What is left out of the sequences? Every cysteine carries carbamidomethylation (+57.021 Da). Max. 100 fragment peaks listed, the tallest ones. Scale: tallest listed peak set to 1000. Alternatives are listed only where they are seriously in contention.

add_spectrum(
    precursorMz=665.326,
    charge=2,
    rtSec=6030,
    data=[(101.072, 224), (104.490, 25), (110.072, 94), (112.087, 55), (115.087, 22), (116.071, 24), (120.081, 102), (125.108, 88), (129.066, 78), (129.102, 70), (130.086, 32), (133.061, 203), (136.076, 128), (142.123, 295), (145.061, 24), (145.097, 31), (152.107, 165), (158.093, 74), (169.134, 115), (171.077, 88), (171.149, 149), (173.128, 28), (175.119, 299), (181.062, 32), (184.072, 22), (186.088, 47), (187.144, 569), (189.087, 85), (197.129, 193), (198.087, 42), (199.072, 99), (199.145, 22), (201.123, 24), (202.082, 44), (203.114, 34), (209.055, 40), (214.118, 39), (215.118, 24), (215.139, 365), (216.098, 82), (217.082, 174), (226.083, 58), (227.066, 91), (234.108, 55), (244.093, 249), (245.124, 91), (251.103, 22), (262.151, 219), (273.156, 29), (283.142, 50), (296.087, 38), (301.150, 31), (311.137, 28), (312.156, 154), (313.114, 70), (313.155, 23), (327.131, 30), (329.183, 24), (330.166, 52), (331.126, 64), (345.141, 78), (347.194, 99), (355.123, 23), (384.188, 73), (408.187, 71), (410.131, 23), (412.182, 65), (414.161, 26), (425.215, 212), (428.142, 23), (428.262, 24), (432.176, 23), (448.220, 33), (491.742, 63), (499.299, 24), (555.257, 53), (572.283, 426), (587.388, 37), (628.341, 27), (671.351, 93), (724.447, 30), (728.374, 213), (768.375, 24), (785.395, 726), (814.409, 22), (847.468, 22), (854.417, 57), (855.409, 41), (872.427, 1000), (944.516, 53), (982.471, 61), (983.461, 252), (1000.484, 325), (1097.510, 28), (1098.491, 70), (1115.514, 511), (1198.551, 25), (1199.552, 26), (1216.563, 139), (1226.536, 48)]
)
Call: LTDQSGGVFYSR
Conf.: confident, 99%
Other candidates: none
Modifications: none
Chemical formula: C58H88N16O20
Matched intensity: 75%
Bond coverage: 11 of 11
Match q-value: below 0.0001
Protein's organism: Bordetella bronchiseptica
Measured neutral mass: 1328.637 Da
Order taken from the database: none
Peak annotations: 101.072 is immonium Q, 112.087 is immonium R-17, 120.081 is immonium F, 136.076 is immonium Y, 145.061 is int(SG), 158.093 is y1-17, 175.119 is y1, 184.072 is int(SGG-18), 187.144 is a2, 189.087 is int(TD-28), 197.129 is b2-18, 198.087 is int(QS-18), 199.072 is int(TD-18), 202.082 is int(SGG), 214.118 is int(GGV), 215.139 is b2, 216.098 is int(QS), 217.082 is int(TD), 244.093 is int(DQ), 245.124 is y2-17, 251.103 is int(YS), 262.151 is y2, 283.142 is int(FY-28), 301.150 is int(SGGV), 311.137 is int(FY), 312.156 is b3-18, 313.114 is int(DQS-18), 327.131 is int(TDQ-18), 330.166 is b3, 331.126 is int(DQS), 345.141 is int(TDQ), 408.187 is y3-17, 425.215 is y3, 432.176 is int(TDQS), 491.742 is y9-18(2+), 555.257 is y4-17, 572.283 is y4, 671.351 is y5, 728.374 is y6, 768.375 is y7-17, 785.395 is y7, 854.417 is y8-18, 872.427 is y8, 982.471 is y9-18, 983.461 is y9-17, 1000.484 is y9, 1097.510 is y10-18, 1098.491 is y10-17, 1115.514 is y10, 1198.551 is y11-18, 1199.552 is y11-18 iso1, 1216.563 is y11

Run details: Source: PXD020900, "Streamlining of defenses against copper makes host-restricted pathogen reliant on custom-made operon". The analysed material came from Bordetella bronchiseptica. Conditions of this sample: material: cells; medium: Stainer-Scholte medium. The peptides result from digestion with trypsin. Mass spectrometer used: Q Exactive.